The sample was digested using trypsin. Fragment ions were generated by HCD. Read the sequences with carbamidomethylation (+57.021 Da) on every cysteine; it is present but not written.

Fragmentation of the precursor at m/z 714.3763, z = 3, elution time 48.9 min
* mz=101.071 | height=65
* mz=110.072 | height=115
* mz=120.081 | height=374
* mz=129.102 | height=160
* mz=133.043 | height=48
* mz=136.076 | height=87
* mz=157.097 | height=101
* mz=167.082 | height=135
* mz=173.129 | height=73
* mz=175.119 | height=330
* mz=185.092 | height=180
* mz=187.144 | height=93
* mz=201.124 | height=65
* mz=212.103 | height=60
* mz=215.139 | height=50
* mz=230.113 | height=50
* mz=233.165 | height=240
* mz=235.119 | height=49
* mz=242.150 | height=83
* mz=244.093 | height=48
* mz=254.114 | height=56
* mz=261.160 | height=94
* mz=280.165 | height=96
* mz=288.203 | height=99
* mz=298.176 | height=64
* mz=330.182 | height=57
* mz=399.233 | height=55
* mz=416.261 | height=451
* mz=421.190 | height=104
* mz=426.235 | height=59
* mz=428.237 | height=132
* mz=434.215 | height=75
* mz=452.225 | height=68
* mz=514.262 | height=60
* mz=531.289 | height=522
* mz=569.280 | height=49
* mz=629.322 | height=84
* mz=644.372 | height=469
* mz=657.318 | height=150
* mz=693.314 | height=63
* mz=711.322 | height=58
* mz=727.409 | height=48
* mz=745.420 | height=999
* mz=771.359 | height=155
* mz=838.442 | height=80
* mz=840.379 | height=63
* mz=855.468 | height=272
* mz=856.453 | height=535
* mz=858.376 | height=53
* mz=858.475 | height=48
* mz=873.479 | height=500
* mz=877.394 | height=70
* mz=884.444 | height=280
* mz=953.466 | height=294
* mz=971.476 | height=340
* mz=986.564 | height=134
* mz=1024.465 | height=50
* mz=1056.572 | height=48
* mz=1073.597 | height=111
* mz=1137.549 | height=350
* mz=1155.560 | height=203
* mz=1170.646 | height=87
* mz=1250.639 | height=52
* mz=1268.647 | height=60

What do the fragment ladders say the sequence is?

Neutral mass 2140.107 Da (precursor m/z 714.3763, 3+).

y series from the C-terminal end, starting value H2O + H+ (19.018):
y1 175.119: +156.101 = R
y2 288.203: +113.084 = L/I
y3 416.261: +128.058 = Q
y4 531.289: +115.028 = D
y5 644.372: +113.083 = L/I
y6 745.420: +101.048 = T
y7 873.479: +128.059 = Q
y8 986.564: +113.085 = L/I
y9 1073.597: +87.033 = S
y10 1170.646: +97.049 = P
The whole peptide (MH+) lies 970.47 above the last y ion, matching a gap that this step does not resolve

b series | from N-terminus | start H+ (1.007):
b2 261.160: +260.153 = a mass that would fit F + L/I
b3 421.190: +160.030 = C(+57.02)
b5 657.318: +236.128 = a mass that would fit H + V
b? 771.359: +114.041 = a gap consistent with N, or G + G
b? 884.444: +113.085 = L/I
b? 971.476: +87.032 = S
b? 1155.560: +184.084 = a mass that would fit P + S
b? 1268.647: +113.087 = L/I

So far the sequence reads (260.153 Da)C(236.128 Da)(114.041 Da)LSPSLQTLDQLR, with masses in place of the unread parts. Any L could be I.

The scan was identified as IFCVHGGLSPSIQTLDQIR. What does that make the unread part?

Gap 260.153 -> IF (260.152)
Gap 236.128 -> VH (236.127)
Gap 114.041 -> GG (114.043)
Its calculated mass is 2140.110 Da, and the precursor gives 2140.107.

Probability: 0.99
Interpreted peaks: 101.071 = immonium Q, 110.072 = immonium H, 120.081 = immonium F, 133.043 = immonium C(cam), 157.097 = internal SP-CO, 167.082 = internal SP-H2O, 173.129 = internal LS-CO, 175.119 = y1, 185.092 = internal SP, 187.144 = internal TL-CO, 201.124 = internal LS, 212.103 = internal QT-H2O, 215.139 = internal TL, 230.113 = internal QT, 233.165 = a2, 242.150 = internal IQ, 244.093 = internal DQ, 261.160 = b2, 280.165 = internal LSP-H2O, 288.203 = y2, 298.176 = internal LSP, 399.233 = y3-NH3, 416.261 = y3, 421.190 = b3, 426.235 = internal PSIQ, 428.237 = y7-H2O(2+), 514.262 = y4-NH3, 531.289 = y4, 569.280 = b11-H2O(2+), 629.322 = a5, 644.372 = y5, 657.318 = b5, 727.409 = y6-H2O, 745.420 = y6, 771.359 = b7, 855.468 = y7-H2O, 856.453 = y7-NH3, 873.479 = y7, 884.444 = b8, 953.466 = b9-H2O, 971.476 = b9, 986.564 = y8, 1056.572 = y9-NH3, 1073.597 = y9, 1137.549 = b11-H2O, 1155.560 = b11, 1170.646 = y10, 1250.639 = b12-H2O, 1268.647 = b12